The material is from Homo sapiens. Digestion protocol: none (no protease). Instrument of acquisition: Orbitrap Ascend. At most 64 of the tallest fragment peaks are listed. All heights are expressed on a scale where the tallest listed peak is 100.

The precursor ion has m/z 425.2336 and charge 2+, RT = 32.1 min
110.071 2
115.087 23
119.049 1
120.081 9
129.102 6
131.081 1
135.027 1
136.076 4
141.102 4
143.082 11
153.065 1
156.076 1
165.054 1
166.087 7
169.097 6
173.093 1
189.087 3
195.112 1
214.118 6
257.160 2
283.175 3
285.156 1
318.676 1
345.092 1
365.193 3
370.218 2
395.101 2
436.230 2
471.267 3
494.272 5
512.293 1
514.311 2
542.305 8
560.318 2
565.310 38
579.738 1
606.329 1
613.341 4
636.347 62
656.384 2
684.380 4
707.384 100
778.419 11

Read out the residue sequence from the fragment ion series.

From precursor m/z 425.2336 and charge 2+, the neutral mass comes to 848.453 Da.

Series: y; read from: C-terminus; start: water plus a proton (19.018):
y1 166.087: +147.069 = F
y(n) 494.272: +328.185 = a gap, not read here
y(n) 565.310: +71.038 = A
y(n) 636.347: +71.037 = A
y(n) 707.384: +71.037 = A
y(n) 778.419: +71.035 = A
From the end of the y ladder to the whole peptide (MH+): 71.04 = A

In the b series, reading runs from the N-terminus and begins at a proton (1.007):
b2 143.082: +142.075 = possibly A + A
b3 214.118: +71.036 = A
b4 285.156: +71.038 = A
b6 512.293: +227.137 = a mass that would fit A + R, or L/I + N, or Q + V
b7 613.341: +101.048 = T
b8 684.380: +71.039 = A
Final b -> MH+ less water: 147.07 = F

Given the precursor mass, the b ion at 512.293 and the y ion at 494.272 break bonds that are 156.10 apart: R

We match the spectrum to AAAAARTAF, calculated mass 848.450 Da.

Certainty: firm
Matched peaks:
m/z 707.384: y(7)
m/z 636.347: y(6)
m/z 565.310: y(5)
m/z 115.087: a(2)
m/z 778.419: y(8)
m/z 143.082: b(2)
m/z 120.081: imm(F)
m/z 166.087: y(1)
m/z 214.118: b(3)
m/z 494.272: y(4)
m/z 684.380: b(8)
m/z 613.341: b(7)
m/z 257.160: a(4)
m/z 370.218: int AAAR
m/z 656.384: a(8)
m/z 512.293: b(6)
m/z 318.676: y(6)^2
m/z 285.156: b(4)
m/z 173.093: int TA